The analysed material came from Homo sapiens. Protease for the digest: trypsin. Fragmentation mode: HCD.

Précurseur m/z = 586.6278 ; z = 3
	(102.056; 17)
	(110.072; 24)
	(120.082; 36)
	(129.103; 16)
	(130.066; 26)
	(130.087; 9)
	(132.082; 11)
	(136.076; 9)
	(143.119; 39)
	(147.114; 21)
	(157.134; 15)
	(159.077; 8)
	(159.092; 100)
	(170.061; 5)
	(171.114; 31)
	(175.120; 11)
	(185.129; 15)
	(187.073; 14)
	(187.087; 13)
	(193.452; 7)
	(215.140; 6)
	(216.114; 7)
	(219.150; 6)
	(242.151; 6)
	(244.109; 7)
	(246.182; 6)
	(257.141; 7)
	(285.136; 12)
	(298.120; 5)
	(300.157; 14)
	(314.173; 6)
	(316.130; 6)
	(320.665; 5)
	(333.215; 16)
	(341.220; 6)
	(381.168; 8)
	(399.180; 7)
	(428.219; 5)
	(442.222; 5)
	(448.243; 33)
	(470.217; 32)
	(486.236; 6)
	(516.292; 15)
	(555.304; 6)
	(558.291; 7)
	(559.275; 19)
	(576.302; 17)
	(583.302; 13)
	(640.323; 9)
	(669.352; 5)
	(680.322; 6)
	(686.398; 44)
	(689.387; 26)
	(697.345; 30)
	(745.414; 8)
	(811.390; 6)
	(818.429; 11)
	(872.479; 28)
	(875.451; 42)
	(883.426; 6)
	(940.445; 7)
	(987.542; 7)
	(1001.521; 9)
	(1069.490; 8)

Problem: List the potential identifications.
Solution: HFNALGGWGELQN[+0.9840]SVK
Reliability: almost certain, 98%

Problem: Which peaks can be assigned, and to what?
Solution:
- y(1), 147.114
- y(2), 246.182
- y(3), 333.215
- y(4), 448.243
- y(5), 576.302
- y(6), 689.387
- y(7), 818.429
- y(8), 875.451
- b(2), 285.136
- b(3), 399.180
- b(4), 470.217
- b(5), 583.302
- b(6), 640.323
- b(6)(2+), 320.665
- b(7), 697.345
- b(8), 883.426
- b(9), 940.445
- b(10), 1069.490
- y(1)-H2O, 129.103
- y(1)-NH3, 130.087
- y(4)-NH3(2+), 216.114
- y(5)-H2O, 558.291
- y(5)-NH3, 559.275
- b(3)-H2O, 381.168
- b(7)-NH3, 680.322
- a(2), 257.141
- a(4), 442.222
- a(5), 555.304
- a(7), 669.352
- int(LG-CO), 143.119
- int(AL-CO), 157.134
- int(GE-CO), 159.077
- int(LG), 171.114
- int(AL), 185.129
- int(GE), 187.073
- int(LQ), 242.151
- int(GW), 244.109
- int(GEL), 300.157
- int(GELQ), 428.219
- int(WGEL), 486.236
- E immonium, 102.056
- H immonium, 110.072
- F immonium, 120.082
- W immonium, 159.092

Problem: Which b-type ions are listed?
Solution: b2, b3, b4, b5, b6, b7, b8, b9 and b10.